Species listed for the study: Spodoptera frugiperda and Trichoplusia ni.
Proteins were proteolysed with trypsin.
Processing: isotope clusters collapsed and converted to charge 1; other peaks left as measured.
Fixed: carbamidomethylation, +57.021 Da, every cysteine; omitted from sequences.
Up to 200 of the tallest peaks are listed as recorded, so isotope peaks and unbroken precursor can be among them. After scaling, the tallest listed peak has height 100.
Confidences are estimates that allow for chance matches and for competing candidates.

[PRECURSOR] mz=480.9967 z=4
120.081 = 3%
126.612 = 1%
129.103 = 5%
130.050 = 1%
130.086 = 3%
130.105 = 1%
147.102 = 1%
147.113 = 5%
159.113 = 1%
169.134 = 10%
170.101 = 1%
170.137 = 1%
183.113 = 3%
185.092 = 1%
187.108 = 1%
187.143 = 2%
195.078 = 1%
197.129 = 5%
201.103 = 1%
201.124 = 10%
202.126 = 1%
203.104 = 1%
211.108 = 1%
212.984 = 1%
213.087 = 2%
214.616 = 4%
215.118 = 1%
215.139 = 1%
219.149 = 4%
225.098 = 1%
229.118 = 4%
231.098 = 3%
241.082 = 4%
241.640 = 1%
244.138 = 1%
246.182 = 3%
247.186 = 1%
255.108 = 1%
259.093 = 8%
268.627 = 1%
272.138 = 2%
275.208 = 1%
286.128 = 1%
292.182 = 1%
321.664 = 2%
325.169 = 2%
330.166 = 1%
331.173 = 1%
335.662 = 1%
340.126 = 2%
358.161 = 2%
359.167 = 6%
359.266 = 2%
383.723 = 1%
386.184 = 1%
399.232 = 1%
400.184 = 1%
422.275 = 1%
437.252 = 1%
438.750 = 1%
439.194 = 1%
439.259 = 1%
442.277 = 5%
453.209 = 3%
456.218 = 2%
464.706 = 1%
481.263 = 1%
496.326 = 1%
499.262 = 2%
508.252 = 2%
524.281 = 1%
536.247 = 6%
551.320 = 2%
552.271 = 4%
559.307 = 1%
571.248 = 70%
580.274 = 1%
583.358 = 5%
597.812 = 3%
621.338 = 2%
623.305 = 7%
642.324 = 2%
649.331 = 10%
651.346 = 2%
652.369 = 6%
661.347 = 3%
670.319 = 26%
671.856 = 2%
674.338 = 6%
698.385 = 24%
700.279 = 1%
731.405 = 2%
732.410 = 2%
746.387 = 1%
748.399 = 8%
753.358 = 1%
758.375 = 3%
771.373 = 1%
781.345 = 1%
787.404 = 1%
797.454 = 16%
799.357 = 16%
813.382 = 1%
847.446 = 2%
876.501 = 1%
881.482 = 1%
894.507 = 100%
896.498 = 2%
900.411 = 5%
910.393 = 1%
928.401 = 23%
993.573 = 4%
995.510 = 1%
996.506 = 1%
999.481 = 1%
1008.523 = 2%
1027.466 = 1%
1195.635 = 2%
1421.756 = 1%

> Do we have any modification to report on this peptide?
Modifications to report: none.

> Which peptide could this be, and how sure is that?
DRSPDVEEVPVDSHLVK, probability 99%

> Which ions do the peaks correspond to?
y1-H2O = 129.103; y1-NH3 = 130.086; y1-H2O 13C = 130.105; y1 = 147.113; internal VP-CO = 169.134; internal VP-CO 13C = 170.137; internal SP = 185.092; internal VP = 197.129; internal VE-CO = 201.124; internal VE-CO 13C = 202.126; internal VE-H2O = 211.108; internal PD = 213.087; internal SH = 225.098; internal VE = 229.118; internal EE-CO = 231.098; internal EE-H2O = 241.082; a2 = 244.138; y2 = 246.182; y2 13C = 247.186; b2-NH3 = 255.108; internal EE = 259.093; b2 = 272.138; b5(2+) = 286.128; y5(2+) = 292.182; a3 = 331.173; b6(2+) = 335.662; internal DSH = 340.126; internal VEE = 358.161; b3 = 359.167; y3 = 359.266; y7(2+) = 399.232; b7(2+) = 400.184; internal SHLV = 437.252; y8-H2O(2+) = 438.750; b4-NH3 = 439.194; internal DSHL = 453.209; b4 = 456.218; b8(2+) = 464.706; y4 = 496.326; internal PVDSH = 536.247; b5 = 571.248; y5 = 583.358; a6 = 642.324; internal PVDSHL = 649.331; b6 = 670.319; y6 = 698.385; b7-H2O = 781.345; y7 = 797.454; b7 = 799.357; y8-H2O = 876.501; y8 = 894.507; a8 = 900.411; b8-H2O = 910.393; b8 = 928.401; y9 = 993.573; a9 = 999.481; b9 = 1027.466